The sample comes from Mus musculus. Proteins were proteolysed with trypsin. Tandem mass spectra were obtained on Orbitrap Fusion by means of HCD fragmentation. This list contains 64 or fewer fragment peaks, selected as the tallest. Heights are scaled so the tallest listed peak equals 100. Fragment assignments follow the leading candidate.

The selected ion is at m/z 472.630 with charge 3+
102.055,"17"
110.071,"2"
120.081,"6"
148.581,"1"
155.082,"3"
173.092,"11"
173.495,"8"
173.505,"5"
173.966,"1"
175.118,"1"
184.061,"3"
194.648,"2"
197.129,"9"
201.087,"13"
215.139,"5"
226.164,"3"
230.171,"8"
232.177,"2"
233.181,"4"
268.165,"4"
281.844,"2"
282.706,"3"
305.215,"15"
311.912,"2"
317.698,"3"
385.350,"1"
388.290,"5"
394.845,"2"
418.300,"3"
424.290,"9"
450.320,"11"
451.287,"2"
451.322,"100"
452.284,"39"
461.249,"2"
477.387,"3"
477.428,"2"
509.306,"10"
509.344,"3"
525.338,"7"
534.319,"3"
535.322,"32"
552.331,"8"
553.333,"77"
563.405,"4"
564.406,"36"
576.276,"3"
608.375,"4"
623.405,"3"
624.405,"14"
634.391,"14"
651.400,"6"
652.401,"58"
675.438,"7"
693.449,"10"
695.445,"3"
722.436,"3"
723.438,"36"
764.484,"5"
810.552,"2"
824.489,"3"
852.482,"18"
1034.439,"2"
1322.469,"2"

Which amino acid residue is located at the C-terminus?
K (lysine).

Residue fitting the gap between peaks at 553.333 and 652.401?
Measured gap 99.068 versus residue mass 99.068: a match to valine (V).

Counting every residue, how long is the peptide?
Number of residues: 7.

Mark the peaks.
102.055 E immonium | 120.081 F immonium | 173.092 int AE-CO | 201.087 int AE | 226.164 y(1)++ | 282.706 y(2)++ | 305.215 cleaved tag | 424.290 a(1) | 451.322 y(1) | 452.284 b(1) | 525.338 a(2) | 535.322 b(2)-H2O | 553.333 b(2) | 564.406 y(2) | 624.405 a(3) | 634.391 b(3)-H2O | 652.401 b(3) | 675.438 y(3)-H2O | 693.449 y(3) | 695.445 a(4) | 723.438 b(4) | 764.484 y(4) | 824.489 a(5) | 852.482 b(5)

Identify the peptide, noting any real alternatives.
[+304.2071]-FTVAELK[+304.2071] (high, 99%)

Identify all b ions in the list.
b1, b2, b3, b4 and b5.

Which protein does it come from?
Splicing factor 3B subunit 2 (Sf3b2, Q3UJB0), residues 443 to 449.

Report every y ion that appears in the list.
y1, y2, y3 and y4.